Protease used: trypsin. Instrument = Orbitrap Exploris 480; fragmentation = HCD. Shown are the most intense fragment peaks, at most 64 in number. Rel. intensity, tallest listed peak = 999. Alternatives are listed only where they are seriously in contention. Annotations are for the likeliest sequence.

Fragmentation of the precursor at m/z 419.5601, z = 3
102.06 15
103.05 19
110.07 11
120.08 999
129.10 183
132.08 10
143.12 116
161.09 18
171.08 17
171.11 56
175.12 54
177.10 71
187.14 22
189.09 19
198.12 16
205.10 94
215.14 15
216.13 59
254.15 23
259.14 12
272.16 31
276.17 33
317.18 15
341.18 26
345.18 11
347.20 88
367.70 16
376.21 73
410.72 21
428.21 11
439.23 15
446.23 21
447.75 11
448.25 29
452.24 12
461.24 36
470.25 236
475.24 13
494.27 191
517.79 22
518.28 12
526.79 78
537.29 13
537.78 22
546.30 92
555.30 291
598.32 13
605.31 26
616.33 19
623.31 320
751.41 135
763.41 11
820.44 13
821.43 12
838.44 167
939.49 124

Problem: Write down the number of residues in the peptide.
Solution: It contains 11 residues.

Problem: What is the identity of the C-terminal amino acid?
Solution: Arginine, symbol R.

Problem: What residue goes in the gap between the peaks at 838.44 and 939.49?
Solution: The match is threonine (T): gap 101.05, residue mass 101.05.

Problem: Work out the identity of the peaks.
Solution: 175.12 is y1; 276.17 is y2; 347.20 is y3; 494.27 is y4; 623.31 is y5; 751.41 is y6; 376.21 is y6++; 838.44 is y7; 939.49 is y8; 470.25 is y8++; 526.79 is y9++; 555.30 is y10++; 205.10 is b2; 259.14 is y2-NH3; 605.31 is y5-H2O; 367.70 is y6-NH3++; 410.72 is y7-H2O++; 461.24 is y8-H2O++; 517.79 is y9-H2O++; 546.30 is y10-H2O++; 177.10 is a2; 143.12 is GL-CO internal; 161.09 is TS-CO internal; 171.08 is TS-H2O internal; 171.11 is GL internal; 187.14 is LT-CO internal; 189.09 is TS internal; 198.12 is SK-H2O internal; 215.14 is LT internal; 216.13 is SK internal; 254.15 is GLT-H2O internal; 272.16 is GLT internal; 317.18 is TSK internal; 345.18 is SKE internal; 102.06 is imm E; 120.08 is imm F

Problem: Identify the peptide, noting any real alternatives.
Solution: FGLTSKEFATR, almost certain, 99%

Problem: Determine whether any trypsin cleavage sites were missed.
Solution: 1 in total, after K6.

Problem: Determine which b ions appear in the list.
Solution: b2.